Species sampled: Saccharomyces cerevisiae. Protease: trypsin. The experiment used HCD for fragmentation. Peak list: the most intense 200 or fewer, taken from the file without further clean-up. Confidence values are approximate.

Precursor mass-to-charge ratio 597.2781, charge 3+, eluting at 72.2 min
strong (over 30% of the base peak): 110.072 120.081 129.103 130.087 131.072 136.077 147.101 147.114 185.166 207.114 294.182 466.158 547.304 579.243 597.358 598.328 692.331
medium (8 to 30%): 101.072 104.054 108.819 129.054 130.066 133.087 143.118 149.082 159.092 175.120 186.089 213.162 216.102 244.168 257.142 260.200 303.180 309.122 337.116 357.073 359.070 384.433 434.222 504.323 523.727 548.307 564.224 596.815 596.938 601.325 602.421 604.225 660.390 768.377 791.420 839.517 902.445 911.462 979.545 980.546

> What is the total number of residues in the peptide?
The peptide is 14 residues long.

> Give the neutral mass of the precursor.
Take the m/z, subtract 1.00728, multiply what remains by 3, and you get 1788.812 Da.

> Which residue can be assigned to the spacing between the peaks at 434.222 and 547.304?
The separation is 113.082, consistent with leucine or isoleucine (L/I) at residue mass 113.084.

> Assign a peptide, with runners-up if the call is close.
[Gln->pyro-Glu]-QHWESYGQMLLMQR
Reliability: 0.99
Alternative assignments: none in contention

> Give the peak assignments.
imm. Q (101.072), imm. M (104.054), imm. H (110.072), imm. Y (136.077), imm. W (159.092), y_1+ (175.120), y_2+ (303.180), y_3+ (434.222), y_4+ (547.304), y_4+ isotope (548.307), b_4+ (564.224), y_5+ (660.390)

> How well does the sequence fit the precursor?
Compared with the calculated m/z (597.2765), the error amounts to +2.7 ppm.